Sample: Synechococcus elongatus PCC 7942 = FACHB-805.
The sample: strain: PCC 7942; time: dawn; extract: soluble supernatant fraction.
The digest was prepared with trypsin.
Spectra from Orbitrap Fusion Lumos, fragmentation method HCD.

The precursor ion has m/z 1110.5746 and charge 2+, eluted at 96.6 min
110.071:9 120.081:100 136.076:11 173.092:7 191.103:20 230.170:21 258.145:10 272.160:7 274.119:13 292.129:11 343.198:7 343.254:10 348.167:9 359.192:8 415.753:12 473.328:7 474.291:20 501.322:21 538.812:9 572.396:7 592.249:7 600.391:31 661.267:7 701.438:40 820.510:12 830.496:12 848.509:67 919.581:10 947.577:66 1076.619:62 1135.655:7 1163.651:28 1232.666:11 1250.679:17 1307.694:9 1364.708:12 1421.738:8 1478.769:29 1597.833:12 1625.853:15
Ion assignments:
imm(F): 120.081
y_2-H2O: 173.092
y_2: 191.103
cleaved tag: 230.170
int. GTV: 258.145
int. GLT: 272.160
int. FSG-H2O: 274.119
int. FSG: 292.129
y_4-H2O: 343.198
b_1: 343.254
int. GTVT: 359.192
a_3: 473.328
b_3: 501.322
a_4: 572.396
b_4: 600.391
b_5: 701.438
a_6: 820.510
b_6-H2O: 830.496
b_6: 848.509
a_7: 919.581
b_7: 947.577
b_8: 1076.619
a_9: 1135.655
b_9: 1163.651
b_10-H2O: 1232.666
b_10: 1250.679
b_11: 1307.694
b_12: 1364.708
b_13: 1421.738
b_14: 1478.769
a_15: 1597.833
b_15: 1625.853
Best hit: (tmt)-LGTVTFVESSGGGGFFSGLTA
Est. probability: 0.99
Modified residues: a TMT 6/10/11-plex tag on the N-terminus
Matched intensity: 89%
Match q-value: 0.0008
From protein: Phycobiliprotein ApcE (apcE, P28035)
Residues: 108-128